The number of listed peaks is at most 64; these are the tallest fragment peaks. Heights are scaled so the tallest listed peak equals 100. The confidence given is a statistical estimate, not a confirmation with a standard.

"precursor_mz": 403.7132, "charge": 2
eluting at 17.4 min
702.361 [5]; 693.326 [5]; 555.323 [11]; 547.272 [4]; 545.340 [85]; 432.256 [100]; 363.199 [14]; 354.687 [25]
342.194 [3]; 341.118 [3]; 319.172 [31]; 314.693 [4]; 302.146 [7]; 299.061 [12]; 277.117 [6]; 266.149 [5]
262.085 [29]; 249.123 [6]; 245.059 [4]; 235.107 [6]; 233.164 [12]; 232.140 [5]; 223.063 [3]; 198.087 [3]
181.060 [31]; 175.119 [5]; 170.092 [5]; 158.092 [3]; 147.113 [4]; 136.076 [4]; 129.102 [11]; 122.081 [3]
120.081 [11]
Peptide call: NM(ox)ILSGR - very strong, 99%
Modified residues: oxidation on M2; Calculated monoisotopic mass: 805.4116 Da; Intensity explained: 58%; Cleavages seen: 5 of 6; Protein's organism: Spironucleus salmonicida; Residues whose order the peaks leave open: N1-M2
What each peak is:
ion	m/z
y1-NH3	158.09
y1	175.12
b2-CH4SO	198.09
y2	232.14
b2-NH3	245.06
b2	262.09
y3-NH3	302.15
y3	319.17
y4	432.26
y5	545.34

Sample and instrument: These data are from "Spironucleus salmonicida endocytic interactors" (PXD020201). The biological source of the sample is Spironucleus salmonicida. The study looks at the endocytic system of Giardia lamblia and related metamonads, including clathrin heavy chain (CHC) and light chain across lineages. For Spironucleus salmonicida, HA-tagged CHC interactors were identified by native (non-cross-linked) co-immunoprecipitation, with co-IPs from non-transgenic wild-type parasites as controls. Conditions of this sample: extract: native anti-HA co-immunoprecipitation eluate. Protein digestion was performed with trypsin. The experiment used Orbitrap Fusion Lumos as its mass spectrometer.